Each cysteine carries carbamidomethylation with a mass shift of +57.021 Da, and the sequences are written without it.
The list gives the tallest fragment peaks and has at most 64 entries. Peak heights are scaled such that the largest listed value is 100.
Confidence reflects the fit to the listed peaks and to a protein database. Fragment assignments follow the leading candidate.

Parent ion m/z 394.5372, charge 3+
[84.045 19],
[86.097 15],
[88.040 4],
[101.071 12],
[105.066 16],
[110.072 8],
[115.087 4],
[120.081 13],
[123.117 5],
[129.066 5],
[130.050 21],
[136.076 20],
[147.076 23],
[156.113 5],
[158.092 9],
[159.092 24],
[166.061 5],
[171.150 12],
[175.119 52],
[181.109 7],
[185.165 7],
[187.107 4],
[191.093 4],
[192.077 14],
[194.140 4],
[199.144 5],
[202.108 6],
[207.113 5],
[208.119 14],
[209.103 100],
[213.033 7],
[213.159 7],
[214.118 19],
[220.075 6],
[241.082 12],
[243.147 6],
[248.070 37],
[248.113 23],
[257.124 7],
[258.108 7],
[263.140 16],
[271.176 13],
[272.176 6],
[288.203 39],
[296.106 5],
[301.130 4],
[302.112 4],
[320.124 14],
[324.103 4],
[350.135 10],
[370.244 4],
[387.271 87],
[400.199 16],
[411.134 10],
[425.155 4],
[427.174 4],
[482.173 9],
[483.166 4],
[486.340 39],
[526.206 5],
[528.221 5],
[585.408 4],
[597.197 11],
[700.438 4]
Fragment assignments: y1+ (175.12) | y2+ (288.20) | y3+ (387.27) | y3++ (194.14) | y4+ (486.34) | y5+ (585.41) | y6+ (700.44) | b2+ (248.07) | b3+ (411.13) | b4+ (482.17) | b5+ (597.20) | y1-NH3+ (158.09) | y2-NH3+ (271.18) | y3-NH3+ (370.24) | a2+ (220.08) | internal-VV-CO (171.15) | internal-VL-CO (185.17) | internal-VV (199.14) | internal-VL (213.16) | internal-CY-CO (296.11) | internal-CY (324.10) | internal-YAD (350.14) | L/I immonium (86.10) | D immonium (88.04) | Y immonium (136.08)
Possible identities: {"SCYADVVVLR": "99%"}
PTMs: only the fixed ones
Elemental formula: C51H84N14O16S
Monoisotopic mass: 1180.5910 Da
Explained intensity: 47%
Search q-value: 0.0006
Termini: one end was not made by the enzyme

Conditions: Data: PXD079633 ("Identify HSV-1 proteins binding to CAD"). Sample: Homo sapiens. The study asks which herpes simplex virus 1 proteins bind the host enzyme CAD, which HSV-1 activates to drive pyrimidine synthesis and RelA deamidation. HEK293T cells expressing Flag-tagged CAD were infected with HSV-1, and CAD complexes were pulled down with anti-Flag beads (IgG beads as control) for LC-MS/MS identification of interacting proteins. Recorded for this sample: strain: HEK293T; material: cell lysate; genotype: overexpression of Flag-tagged CAD; treatment: HSV-1 infection. Digestion protease: trypsin. Data were collected with HCD fragmentation on Q Exactive.